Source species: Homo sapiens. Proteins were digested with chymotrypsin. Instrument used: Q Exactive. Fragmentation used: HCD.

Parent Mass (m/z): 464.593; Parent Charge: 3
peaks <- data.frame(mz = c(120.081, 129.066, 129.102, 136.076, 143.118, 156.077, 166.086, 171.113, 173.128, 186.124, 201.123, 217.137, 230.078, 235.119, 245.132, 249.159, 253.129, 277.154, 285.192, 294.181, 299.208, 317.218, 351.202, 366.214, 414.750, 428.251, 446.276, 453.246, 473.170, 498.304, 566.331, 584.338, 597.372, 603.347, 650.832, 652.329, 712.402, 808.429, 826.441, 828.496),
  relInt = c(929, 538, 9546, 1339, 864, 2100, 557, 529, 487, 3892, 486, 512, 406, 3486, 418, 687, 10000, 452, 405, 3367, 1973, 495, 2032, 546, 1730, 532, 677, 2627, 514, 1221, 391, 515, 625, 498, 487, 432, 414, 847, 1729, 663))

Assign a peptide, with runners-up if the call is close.
  GALKGAVDGGLSIPH (prob. 99%)

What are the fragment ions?
129.07 is b2, 156.08 is y1, 230.08 is internal DGG, 235.12 is y2-H2O, 253.13 is y2, 299.21 is internal LKG, 366.21 is y3, 453.25 is y4, 498.30 is b6, 566.33 is y5, 597.37 is b7, 712.40 is b8, 808.43 is b10-H2O, 826.44 is b10

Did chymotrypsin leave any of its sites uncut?
Missed sites: 2, after L3 and L11.

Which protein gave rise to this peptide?
Large ribosomal subunit protein uL18 (RPL5, P46777), residues 161 to 175.

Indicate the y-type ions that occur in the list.
y1, y2, y3, y4 and y5.

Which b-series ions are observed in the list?
b2, b6, b7, b8 and b10.